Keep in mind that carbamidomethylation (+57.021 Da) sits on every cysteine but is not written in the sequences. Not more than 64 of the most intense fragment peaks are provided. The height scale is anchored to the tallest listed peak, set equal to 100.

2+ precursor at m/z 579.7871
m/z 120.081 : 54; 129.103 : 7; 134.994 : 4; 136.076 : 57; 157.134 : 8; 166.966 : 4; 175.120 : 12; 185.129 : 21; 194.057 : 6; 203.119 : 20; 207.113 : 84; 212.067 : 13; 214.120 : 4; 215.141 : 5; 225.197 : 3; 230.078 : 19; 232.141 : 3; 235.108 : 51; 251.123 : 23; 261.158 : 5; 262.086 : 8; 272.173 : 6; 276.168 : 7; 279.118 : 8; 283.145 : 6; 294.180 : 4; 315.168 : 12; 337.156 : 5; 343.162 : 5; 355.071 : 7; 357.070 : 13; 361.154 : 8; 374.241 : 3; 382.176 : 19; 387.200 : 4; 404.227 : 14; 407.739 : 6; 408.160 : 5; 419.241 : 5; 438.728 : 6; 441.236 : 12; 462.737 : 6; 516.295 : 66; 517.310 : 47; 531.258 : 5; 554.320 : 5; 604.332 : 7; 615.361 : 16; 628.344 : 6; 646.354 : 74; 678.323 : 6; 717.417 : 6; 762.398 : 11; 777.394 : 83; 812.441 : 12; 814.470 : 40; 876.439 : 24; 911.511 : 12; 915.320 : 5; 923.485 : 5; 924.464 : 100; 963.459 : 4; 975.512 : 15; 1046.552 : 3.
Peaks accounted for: 175.120: y1+ +R | 276.168: y2+ +T | 404.227: y3+ +Q | 517.310: y4+ +L | 646.354: y5+ +Q[Deamidated] | 777.394: y6+ +M | 924.464: y7+ +F | 462.737: y7++ | 235.108: b2+ +AY | 382.176: b3+ +F | 387.200: y3-NH3+ | 628.344: y5-H2O+ | 315.168: y5-NH3++ | 207.113: a2+ | 251.123: int FM-CO | 279.118: int FM | 408.160: int FMQ[Deamidated] | 120.081: immonium F | 136.076: immonium Y
Match: AYFMQ[Deamidated]LQTR
Posterior probability: 0.99
Lower-ranked matches: none in contention
Mods: deamidation on Q5 | Formula: C52H79N13O15S | Explained intensity: 59% | Protein match: DNA-directed RNA polymerase III subunit RPC10 (POLR3K, Q9Y2Y1) | Protein's organism: Homo sapiens | Measured neutral mass: 1157.560 Da

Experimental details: The sample derives from Homo sapiens. Proteins were digested with trypsin. Fragmentation method: HCD.